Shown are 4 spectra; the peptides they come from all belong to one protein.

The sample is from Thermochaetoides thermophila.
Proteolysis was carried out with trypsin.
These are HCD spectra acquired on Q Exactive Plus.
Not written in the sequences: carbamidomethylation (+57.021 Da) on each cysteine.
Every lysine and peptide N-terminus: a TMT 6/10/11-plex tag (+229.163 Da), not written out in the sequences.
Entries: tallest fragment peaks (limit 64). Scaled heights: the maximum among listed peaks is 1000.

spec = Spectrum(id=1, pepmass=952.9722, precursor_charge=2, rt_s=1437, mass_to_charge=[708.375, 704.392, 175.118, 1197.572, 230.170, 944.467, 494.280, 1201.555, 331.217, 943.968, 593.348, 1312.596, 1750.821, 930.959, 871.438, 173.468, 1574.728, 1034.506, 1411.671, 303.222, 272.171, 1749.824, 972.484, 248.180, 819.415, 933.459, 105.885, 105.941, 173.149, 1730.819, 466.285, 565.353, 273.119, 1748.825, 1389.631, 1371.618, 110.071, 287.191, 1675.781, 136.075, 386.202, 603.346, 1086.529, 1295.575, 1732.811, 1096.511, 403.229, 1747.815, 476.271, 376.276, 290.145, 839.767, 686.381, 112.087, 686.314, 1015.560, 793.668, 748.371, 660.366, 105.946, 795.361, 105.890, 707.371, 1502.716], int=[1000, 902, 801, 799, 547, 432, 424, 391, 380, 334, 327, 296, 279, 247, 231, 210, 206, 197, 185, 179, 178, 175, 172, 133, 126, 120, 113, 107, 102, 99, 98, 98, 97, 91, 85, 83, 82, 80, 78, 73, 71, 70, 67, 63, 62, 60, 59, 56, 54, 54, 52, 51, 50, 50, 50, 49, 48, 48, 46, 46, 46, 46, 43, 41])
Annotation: 175.118 [y1 +R], 290.145 [y2 +D], 403.229 [y3 +L], 603.346 [y5 +SL], 704.392 [y6 +T], 819.415 [y7 +D], 933.459 [y8 +N], 1034.506 [y9 +T], 1197.572 [y10 +Y], 1312.596 [y11 +D], 1411.671 [y12 +V], 1574.728 [y13 +Y], 331.217 [b1 +T], 494.280 [b2 +Y], 593.348 [b3 +V], 708.375 [b4 +D], 871.438 [b5 +Y], 972.484 [b6 +T], 1086.529 [b7 +N], 1201.555 [b8 +D], 1389.631 [b10 +TS], 1502.716 [b11 +L], 1730.819 [b13 +LD], 273.119 [y2-NH3], 386.202 [y3-NH3], 686.381 [y6-H2O], 1295.575 [y11-NH3], 476.271 [b2-H2O], 1371.618 [b10-H2O], 303.222 [a1], 466.285 [a2], 565.353 [a3], 943.968 [prec-H2O^2+], 944.467 [prec-NH3^2+], 112.087 [imm(R-NH3)], 136.075 [imm(Y)], 230.170 [intact tag]
Peptide call: TYVDYTNDTSLLDR
Match confidence: confident, 99%
Next best: none

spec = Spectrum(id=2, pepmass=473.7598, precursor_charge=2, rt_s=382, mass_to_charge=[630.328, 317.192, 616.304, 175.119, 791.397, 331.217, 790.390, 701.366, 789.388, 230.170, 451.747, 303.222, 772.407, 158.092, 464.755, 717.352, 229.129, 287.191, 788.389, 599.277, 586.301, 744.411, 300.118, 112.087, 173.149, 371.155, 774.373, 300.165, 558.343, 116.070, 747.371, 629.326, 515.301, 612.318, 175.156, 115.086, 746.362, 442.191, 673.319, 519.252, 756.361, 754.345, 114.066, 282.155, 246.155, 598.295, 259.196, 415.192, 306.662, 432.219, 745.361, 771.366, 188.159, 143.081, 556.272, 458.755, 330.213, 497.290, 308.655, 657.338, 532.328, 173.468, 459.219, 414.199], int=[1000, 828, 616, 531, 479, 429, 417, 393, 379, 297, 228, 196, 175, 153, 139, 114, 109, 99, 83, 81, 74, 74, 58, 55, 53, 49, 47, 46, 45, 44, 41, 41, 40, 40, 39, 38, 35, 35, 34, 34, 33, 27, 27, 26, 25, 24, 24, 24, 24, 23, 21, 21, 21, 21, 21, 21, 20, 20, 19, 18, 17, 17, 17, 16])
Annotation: 175.119 [y1 +R], 246.155 [y2 +A], 317.192 [y3 +A], 432.219 [y4 +D], 519.252 [y5 +S], 616.304 [y6 +P], 308.655 [y6^2+], 331.217 [b1 +T], 515.301 [b3 +PS], 630.328 [b4 +D], 701.366 [b5 +A], 772.407 [b6 +A], 158.092 [y1-NH3], 229.129 [y2-NH3], 300.165 [y3-NH3], 415.192 [y4-NH3], 598.295 [y6-H2O], 599.277 [y6-NH3], 497.290 [b3-H2O], 612.318 [b4-H2O], 303.222 [a1], 744.411 [a6], 464.755 [prec-H2O^2+], 115.086 [internal-AA-CO], 143.081 [internal-AA], 300.118 [internal-PSD], 371.155 [internal-PSDA], 442.191 [internal-PSDAA], 112.087 [imm(R-NH3)], 230.170 [intact tag]
Peptide call: TPSDAAR
Match confidence: confident, 99%
Next best: none

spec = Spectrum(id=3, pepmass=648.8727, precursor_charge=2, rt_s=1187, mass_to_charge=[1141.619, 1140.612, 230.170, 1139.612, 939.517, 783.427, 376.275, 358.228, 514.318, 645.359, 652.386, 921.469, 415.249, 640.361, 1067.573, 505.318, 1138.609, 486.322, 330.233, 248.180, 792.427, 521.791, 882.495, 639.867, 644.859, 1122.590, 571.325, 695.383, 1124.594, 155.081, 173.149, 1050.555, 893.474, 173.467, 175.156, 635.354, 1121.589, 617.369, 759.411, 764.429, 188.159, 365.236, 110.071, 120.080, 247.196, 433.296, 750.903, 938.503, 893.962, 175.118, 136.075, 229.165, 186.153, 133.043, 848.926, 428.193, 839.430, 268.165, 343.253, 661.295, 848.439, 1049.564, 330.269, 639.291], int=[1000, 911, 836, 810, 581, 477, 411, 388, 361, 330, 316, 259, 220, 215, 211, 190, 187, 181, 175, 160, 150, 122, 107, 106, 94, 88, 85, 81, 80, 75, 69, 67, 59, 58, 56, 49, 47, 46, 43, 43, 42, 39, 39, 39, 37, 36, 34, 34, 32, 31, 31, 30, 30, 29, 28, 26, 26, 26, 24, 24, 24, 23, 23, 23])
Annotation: 376.275 [y1 +K], 505.318 [y2 +E], 652.386 [y3 +F], 783.427 [y4 +M], 882.495 [y5 +V], 939.517 [y6 +G], 358.228 [b1 +Q], 415.249 [b2 +G], 514.318 [b3 +V], 645.359 [b4 +M], 792.427 [b5 +F], 921.469 [b6 +E], 635.354 [y3-NH3], 330.233 [a1], 486.322 [a3], 764.429 [a5], 893.474 [a6], 639.867 [prec-H2O^2+], 640.361 [prec-NH3^2+], 120.080 [imm(F)], 230.170 [intact tag]
Peptide call: QGVMFEK
Match confidence: confident, 99%
Next best: none

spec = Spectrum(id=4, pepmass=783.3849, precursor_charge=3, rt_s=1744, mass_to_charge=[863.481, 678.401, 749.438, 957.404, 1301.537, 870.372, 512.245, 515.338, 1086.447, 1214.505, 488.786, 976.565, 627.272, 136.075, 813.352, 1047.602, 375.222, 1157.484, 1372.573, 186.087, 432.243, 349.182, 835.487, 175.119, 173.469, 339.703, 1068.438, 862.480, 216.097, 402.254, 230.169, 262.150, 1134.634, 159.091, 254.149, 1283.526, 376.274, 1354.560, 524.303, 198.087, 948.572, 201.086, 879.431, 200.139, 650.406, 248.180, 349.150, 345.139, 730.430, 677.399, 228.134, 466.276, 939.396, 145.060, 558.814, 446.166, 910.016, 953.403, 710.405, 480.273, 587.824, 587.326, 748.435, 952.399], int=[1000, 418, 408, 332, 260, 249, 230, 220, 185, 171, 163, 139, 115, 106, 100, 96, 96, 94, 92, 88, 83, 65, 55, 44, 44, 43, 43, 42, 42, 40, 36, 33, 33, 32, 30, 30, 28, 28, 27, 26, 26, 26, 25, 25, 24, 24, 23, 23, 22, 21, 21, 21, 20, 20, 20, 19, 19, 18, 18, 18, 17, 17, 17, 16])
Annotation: 175.119 [y1 +R], 262.150 [y2 +S], 349.182 [y3 +S], 512.245 [y4 +Y], 627.272 [y5 +D], 813.352 [y6 +W], 870.372 [y7 +G], 957.404 [y8 +S], 1086.447 [y9 +E], 1157.484 [y10 +A], 1214.505 [y11 +G], 1301.537 [y12 +S], 1372.573 [y13 +A], 402.254 [b2 +AT], 515.338 [b3 +L], 678.401 [b4 +Y], 749.438 [b5 +A], 863.481 [b6 +N], 976.565 [b7 +L], 1047.602 [b8 +A], 1134.634 [b9 +S], 939.396 [y8-H2O], 1068.438 [y9-H2O], 1283.526 [y12-H2O], 1354.560 [y13-H2O], 650.406 [a4], 835.487 [a6], 948.572 [a7], 145.060 [internal-SG], 186.087 [internal-AN], 198.087 [internal-ASG-H2O], 200.139 [internal-NL-CO], 201.086 [internal-AE], 216.097 [internal-ASG], 228.134 [internal-NL], 345.139 [internal-SGAE], 349.150 [internal-YAN], 446.166 [internal-SGWD], 136.075 [imm(Y)], 159.091 [imm(W)], 230.169 [intact tag]
Peptide call: ATLYANLASGAESGWDYSSR
Match confidence: confident, 99%
Next best: none

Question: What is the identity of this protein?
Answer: Trehalase (CTHT_0056580, G0SCB0, Chaetomium thermophilum).

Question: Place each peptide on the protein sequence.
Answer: TYVDYTNDTSLLDR (238-251), ATLYANLASGAESGWDYSSR (328-347), TPSDAAR (351-357), QGVMFEK (591-597).

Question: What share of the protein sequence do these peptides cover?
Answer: 48 of 709 residues (7%).